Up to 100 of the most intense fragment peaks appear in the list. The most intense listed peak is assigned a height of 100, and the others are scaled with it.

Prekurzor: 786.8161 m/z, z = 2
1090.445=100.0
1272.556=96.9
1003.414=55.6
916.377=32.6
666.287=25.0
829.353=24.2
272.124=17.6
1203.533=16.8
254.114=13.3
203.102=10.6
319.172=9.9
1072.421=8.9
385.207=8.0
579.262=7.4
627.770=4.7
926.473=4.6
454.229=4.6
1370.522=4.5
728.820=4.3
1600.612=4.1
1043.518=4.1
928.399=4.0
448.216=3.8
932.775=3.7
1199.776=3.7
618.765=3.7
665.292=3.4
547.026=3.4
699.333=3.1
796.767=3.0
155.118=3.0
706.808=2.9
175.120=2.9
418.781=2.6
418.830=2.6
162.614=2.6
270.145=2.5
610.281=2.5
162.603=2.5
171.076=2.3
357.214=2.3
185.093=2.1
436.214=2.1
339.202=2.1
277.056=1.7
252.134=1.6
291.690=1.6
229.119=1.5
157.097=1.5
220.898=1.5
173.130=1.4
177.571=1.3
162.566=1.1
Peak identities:
175.120: y1 +R
319.172: y3 +GS
448.216: y4 +E
579.262: y5 +M
666.287: y6 +S
829.353: y7 +Y
916.377: y8 +S
1003.414: y9 +S
1090.445: y10 +S
1203.533: y11 +L
1370.522: y12 +S(ph)
203.102: b2 +TT
1072.421: y10-H2O
1272.556: y12-H3PO4
185.093: b2-H2O
272.124: b3-H3PO4
385.207: b4-H3PO4
ID: TTS(ph)LSSSYSMEGSR
Conf.: 99%
Molecular formula: C59H98N17O29PS; Theoretical neutral mass: 1571.6175 Da; Precursor error: +0.1 ppm; From protein: Protein NDRG2 (LOC113041674, A0A6P6J6Y2); Order not fixed by the main ion series: G12-S13

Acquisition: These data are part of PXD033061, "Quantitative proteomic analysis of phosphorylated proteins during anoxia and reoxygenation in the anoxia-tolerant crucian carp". This one is from Carassius carassius. Experimental condition: material: brain; extract: phosphopeptides (TiO2 enrichment). Protease for the digest: trypsin. Spectra from Q Exactive.